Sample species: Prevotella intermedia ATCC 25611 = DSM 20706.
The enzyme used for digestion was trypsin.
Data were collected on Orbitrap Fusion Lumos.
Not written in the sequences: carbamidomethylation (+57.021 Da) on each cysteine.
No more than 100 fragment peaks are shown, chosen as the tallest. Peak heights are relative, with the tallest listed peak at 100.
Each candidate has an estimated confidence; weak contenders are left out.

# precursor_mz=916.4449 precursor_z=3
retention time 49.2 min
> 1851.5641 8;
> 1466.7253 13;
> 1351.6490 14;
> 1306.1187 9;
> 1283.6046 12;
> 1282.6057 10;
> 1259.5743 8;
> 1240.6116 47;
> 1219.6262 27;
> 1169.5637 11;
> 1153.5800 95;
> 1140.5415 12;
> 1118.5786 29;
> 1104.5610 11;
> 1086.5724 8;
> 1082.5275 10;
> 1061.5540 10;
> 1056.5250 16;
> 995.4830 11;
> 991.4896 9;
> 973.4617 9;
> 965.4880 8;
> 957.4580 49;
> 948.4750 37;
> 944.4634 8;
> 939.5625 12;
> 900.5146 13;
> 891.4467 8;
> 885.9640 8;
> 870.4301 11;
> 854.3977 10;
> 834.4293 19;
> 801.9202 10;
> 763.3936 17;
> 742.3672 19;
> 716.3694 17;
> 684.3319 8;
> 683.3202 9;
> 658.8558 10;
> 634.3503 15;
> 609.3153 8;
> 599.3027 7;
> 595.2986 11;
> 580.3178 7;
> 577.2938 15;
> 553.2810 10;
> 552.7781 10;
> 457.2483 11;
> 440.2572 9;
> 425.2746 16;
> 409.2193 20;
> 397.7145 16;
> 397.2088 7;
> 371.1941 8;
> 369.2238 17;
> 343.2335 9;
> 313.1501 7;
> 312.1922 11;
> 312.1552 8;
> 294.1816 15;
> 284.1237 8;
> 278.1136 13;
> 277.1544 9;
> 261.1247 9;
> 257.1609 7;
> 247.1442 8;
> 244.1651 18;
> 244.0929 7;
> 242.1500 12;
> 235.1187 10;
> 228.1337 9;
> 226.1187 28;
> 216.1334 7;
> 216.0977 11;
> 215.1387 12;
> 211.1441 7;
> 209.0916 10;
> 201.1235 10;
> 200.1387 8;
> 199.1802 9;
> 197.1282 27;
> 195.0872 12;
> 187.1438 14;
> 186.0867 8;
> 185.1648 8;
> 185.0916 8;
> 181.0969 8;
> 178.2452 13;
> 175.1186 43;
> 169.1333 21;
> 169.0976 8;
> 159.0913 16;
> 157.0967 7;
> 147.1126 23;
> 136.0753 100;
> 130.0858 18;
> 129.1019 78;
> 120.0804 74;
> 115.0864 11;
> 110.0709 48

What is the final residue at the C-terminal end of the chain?
Arginine (R).

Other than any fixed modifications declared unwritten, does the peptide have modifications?
No modifications to list.

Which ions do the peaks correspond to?
136.08 (imm(Y)); 1153.58 (y_9); 120.08 (imm(F)); 957.46 (y_7); 1240.61 (y_10); 175.12 (y_1); 409.22 (y_3); 742.37 (y_5); 425.27 (internal PTLL); 1056.53 (y_8); 159.09 (imm(W)); 577.29 (y_9++); 294.18 (internal PTL-H2O); 1351.65 (y_11-NH3); 1283.60 (b_11 isotope); 595.30 (y_4); 870.43 (y_6); 312.19 (internal PTL); 1282.61 (b_11); 440.26 (b_7++); 371.19 (internal SPVS); 244.09 (internal EGG); 313.15 (internal PQS)

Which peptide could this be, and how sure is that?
{"KYPTLLYCEGGPQSPVSQFWSFR": "99%"}

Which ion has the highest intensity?
Assignment for m/z 136.0753: imm(Y), i.e. the immonium ion of tyrosine.